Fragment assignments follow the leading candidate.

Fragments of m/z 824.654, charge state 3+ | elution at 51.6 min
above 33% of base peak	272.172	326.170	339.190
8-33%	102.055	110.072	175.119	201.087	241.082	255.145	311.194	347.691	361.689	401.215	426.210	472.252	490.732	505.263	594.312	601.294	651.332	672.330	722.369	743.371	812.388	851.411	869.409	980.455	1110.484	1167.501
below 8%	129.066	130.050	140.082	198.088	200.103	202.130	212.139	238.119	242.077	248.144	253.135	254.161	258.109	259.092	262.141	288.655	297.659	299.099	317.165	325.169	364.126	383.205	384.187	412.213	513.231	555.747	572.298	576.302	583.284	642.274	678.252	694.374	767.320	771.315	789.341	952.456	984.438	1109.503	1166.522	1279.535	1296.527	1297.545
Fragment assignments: 175.119 [y1 +R], 272.172 [y2 +P], 401.215 [y3 +E], 472.252 [y4 +A], 601.294 [y5 +E], 672.330 [y6 +A], 743.371 [y7 +A], 202.130 [b1 +(itraq4)-G], 339.190 [b2 +H], 262.141 [b4^2+ +PS], 594.312 [b5 +A], 297.659 [b5^2+], 651.332 [b6 +G], 326.170 [b6^2+], 722.369 [b7 +A], 361.689 [b7^2+], 851.411 [b8 +E], 426.210 [b8^2+], 980.455 [b9 +E], 490.732 [b9^2+], 1109.503 [b10 +E], 1166.522 [b11 +G], 254.161 [y2-H2O], 255.145 [y2-NH3], 383.205 [y3-H2O], 384.187 [y3-NH3], 583.284 [y5-H2O], 812.388 [y8-H3PO4], 869.409 [y9-H3PO4], 984.438 [y10-H3PO4], 505.263 [b4-H2O], 253.135 [b4-H2O^2+], 576.302 [b5-H2O], 288.655 [b5-H2O^2+], 317.165 [b6-H2O^2+], 311.194 [a2], 694.374 [a7], 952.456 [a9], 129.066 [internal AG], 200.103 [internal AGA], 201.087 [internal AE], 241.082 [internal EE-H2O], 258.109 [internal GAE], 259.092 [internal EE], 513.231 [internal PSAGAE], 102.055 [imm(E)], 110.072 [imm(H)]
Peptide call: (itraq4)-GHPSAGAEEEGGS(ph)DGS(ph)AAEAEPR 0.99
Elemental formula: C89[13C]3H144N29[15N]O46P2; Monoisotopic mass: 2470.9397 Da; Matched intensity: 87%; Protein: Eukaryotic translation initiation factor 3 subunit B (Eif3b, Q8JZQ9); Position in protein: 108-130; Neutral mass: 2470.940 Da; Residues the ladder does not order: P3-S4, G12-S16

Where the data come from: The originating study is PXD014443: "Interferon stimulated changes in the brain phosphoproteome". organism=Mus musculus. The sample: material: primary astrocytes; extract: singly phosphorylated peptides; fraction: 2. For digestion, trypsin was used. Instrument = Q Exactive.